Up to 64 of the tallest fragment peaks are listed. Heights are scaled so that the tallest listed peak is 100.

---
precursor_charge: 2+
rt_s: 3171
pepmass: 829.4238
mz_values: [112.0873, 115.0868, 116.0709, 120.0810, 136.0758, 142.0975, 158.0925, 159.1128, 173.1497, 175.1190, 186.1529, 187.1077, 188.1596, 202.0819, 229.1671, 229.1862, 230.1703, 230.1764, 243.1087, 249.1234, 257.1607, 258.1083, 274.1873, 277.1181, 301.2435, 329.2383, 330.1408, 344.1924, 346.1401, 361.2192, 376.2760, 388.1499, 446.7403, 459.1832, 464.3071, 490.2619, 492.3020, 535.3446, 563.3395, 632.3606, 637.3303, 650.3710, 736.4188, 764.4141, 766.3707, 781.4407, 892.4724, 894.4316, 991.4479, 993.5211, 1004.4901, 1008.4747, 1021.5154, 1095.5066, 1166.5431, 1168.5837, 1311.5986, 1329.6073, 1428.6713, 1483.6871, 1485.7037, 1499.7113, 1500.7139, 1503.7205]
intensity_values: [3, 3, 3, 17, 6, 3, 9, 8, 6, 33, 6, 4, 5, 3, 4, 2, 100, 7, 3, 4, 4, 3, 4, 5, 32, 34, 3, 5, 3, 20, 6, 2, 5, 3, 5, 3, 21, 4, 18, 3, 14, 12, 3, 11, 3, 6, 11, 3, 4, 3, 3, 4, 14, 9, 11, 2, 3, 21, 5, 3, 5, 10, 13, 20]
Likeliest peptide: [TMT6plex]-VYASNQEFESVR - 99%
Intensity explained: 81%; Backbone bonds with an ion: 11 of 11; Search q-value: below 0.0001; From protein: Ubiquitin carboxyl-terminal hydrolase 47 (USP47, Q96K76); Position in protein: 1085-1096; Taxon: Homo sapiens; Order not shown by the fragments: none
Peak assignments: 175.1190 -> y1, 274.1873 -> y2, 361.2192 -> y3, 490.2619 -> y4, 637.3303 -> y5, 766.3707 -> y6, 894.4316 -> y7, 1008.4747 -> y8, 1095.5066 -> y9, 1166.5431 -> y10, 1329.6073 -> y11, 329.2383 -> b1, 492.3020 -> b2, 563.3395 -> b3, 650.3710 -> b4, 764.4141 -> b5, 892.4724 -> b6, 1021.5154 -> b7, 1168.5837 -> b8, 158.0925 -> y1-NH3, 257.1607 -> y2-NH3, 344.1924 -> y3-NH3, 991.4479 -> y8-NH3, 1311.5986 -> y11-H2O, 632.3606 -> b4-H2O, 1004.4901 -> b7-NH3, 301.2435 -> a1, 464.3071 -> a2, 535.3446 -> a3, 736.4188 -> a5, 993.5211 -> a7, 159.1128 -> internal SV-CO, 187.1077 -> internal SV, 202.0819 -> internal SN, 243.1087 -> internal NQ, 249.1234 -> internal EF-CO, 258.1083 -> internal QE, 277.1181 -> internal EF, 330.1408 -> internal SNQ, 459.1832 -> internal SNQE, 112.0873 -> imm. R-NH3, 120.0810 -> imm. F, 136.0758 -> imm. Y, 230.1703 -> cleaved tag

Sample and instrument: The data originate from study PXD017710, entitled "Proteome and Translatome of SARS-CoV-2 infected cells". This one is from Homo sapiens. Sample details: run type: fraction series; material: cells; fraction: 2. Protease: trypsin. The instrument in this experiment was Q Exactive HF; ions were fragmented by HCD.